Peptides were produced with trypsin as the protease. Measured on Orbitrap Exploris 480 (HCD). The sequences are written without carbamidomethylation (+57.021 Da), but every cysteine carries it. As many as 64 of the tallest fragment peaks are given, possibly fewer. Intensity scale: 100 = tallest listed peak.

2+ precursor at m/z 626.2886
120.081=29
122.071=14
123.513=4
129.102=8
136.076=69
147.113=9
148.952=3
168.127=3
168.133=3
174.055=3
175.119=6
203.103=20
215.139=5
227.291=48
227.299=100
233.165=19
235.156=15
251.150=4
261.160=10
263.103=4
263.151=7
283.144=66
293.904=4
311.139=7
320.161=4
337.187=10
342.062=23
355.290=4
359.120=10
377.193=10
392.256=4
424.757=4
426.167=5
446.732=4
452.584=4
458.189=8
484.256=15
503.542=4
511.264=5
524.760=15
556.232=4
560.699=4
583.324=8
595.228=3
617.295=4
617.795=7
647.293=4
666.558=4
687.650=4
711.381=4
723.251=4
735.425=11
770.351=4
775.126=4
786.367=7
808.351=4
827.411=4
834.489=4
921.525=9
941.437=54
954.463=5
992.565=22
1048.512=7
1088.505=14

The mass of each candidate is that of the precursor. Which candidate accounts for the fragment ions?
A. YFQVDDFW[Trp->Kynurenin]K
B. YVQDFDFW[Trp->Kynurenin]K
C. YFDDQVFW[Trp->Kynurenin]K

Answer: C
Matching the b and y ions to the spectrum gives 6 for A, 4 for B and 9 for C.

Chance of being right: 0.90
Assignments: immonium F at 120.08 | y_1-H2O at 129.10 | immonium Y at 136.08 | y_1 at 147.11 | a_2 at 283.14 | b_2 at 311.14 | y_2-NH3 at 320.16 | y_2 at 337.19 | int(DDQ) at 359.12 | b_3 at 426.17 | int(DDQV) at 458.19 | y_3 at 484.26 | y_4 at 583.32 | y_5 at 711.38 | y_7 at 941.44 | y_8 at 1088.51